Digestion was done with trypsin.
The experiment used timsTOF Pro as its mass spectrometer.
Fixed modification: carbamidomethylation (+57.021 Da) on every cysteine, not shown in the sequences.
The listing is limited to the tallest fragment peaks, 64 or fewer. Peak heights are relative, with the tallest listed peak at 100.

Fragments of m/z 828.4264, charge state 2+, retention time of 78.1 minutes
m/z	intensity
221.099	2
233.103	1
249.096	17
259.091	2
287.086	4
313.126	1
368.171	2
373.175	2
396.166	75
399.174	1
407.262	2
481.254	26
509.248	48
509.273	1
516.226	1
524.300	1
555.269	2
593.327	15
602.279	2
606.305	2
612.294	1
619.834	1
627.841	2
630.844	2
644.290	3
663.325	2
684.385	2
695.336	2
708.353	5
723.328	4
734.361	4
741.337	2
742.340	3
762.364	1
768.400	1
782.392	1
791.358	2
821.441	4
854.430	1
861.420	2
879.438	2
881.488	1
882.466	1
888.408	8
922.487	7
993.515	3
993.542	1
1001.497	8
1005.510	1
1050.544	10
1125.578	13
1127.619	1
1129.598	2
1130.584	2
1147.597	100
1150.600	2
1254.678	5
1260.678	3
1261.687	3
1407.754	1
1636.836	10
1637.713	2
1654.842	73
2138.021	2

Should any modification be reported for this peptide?
Yes, record cyclisation to pyroglutamate on the N-terminus.

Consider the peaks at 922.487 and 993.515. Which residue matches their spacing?
The distance between the peaks is 71.028, which fits the residue mass of alanine (A), 71.037.

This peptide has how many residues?
Length: 15 residues.

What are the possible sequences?
[Gln->pyro-Glu]-QHFLPGATLDGEFIK (almost certain)

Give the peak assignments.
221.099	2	a2
233.103	1	?
249.096	17	b2
259.091	2	?
287.086	4	?
313.126	1	?
368.171	2	a3
373.175	2	?
396.166	75	b3
399.174	1	?
407.262	2	y3
481.254	26	a4
509.248	48	b4
509.273	1	?
516.226	1	?
524.300	1	?
555.269	2	?
593.327	15	y5
602.279	2	?
606.305	2	b5
612.294	1	?
619.834	1	?
627.841	2	?
630.844	2	y12 2+
644.290	3	?
663.325	2	b6
684.385	2	?
695.336	2	?
708.353	5	y6
723.328	4	?
734.361	4	b7
741.337	2	?
742.340	3	?
762.364	1	?
768.400	1	?
782.392	1	?
791.358	2	?
821.441	4	y7
854.430	1	?
861.420	2	?
879.438	2	?
881.488	1	?
882.466	1	?
888.408	8	?
922.487	7	y8
993.515	3	y9
993.542	1	?
1001.497	8	?
1005.510	1	?
1050.544	10	y10
1125.578	13	?
1127.619	1	?
1129.598	2	y11-H2O
1130.584	2	?
1147.597	100	y11
1150.600	2	?
1254.678	5	?
1260.678	3	y12
1261.687	3	y12 isotope
1407.754	1	y13
1636.836	10	?
1637.713	2	?
1654.842	73	?
2138.021	2	?